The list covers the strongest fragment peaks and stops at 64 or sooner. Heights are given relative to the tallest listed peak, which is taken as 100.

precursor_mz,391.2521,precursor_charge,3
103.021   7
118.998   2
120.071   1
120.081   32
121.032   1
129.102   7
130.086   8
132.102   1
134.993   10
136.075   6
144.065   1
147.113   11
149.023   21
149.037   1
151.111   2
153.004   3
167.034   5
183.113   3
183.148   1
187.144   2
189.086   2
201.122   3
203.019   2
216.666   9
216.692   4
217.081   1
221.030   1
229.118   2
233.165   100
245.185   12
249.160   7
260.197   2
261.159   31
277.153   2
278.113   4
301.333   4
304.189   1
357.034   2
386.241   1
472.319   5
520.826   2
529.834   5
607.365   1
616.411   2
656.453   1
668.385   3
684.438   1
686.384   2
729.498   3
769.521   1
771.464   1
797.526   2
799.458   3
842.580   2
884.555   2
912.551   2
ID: LDTLIRSLLK
How sure: 90%
Mods: none
Molecular formula: C53H98N14O15
Matched intensity: 17%
Cleavages seen: 8 of 9
Source protein: Ankyrin repeat and MYND domain-containing protein 2 (Ankmy2, Q3TPE9)
Protein positions: 243-252
Protein's organism: Mus musculus
What each peak is:
147.11	y1
130.09	y1-17
129.10	y1-18
529.83	y9^2
472.32	y8^2
799.46	b7
201.12	a2
729.50	y6
912.55	b8
187.14	y3^2
842.58	y7
884.56	a8
260.20	y2
229.12	b2
520.83	y9-18^2
616.41	y5

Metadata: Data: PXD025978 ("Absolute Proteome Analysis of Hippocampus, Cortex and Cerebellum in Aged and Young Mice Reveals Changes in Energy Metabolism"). This one is from Mus musculus. Digestion was done with trypsin. The instrument was Q Exactive HF, and the fragmentation method was HCD.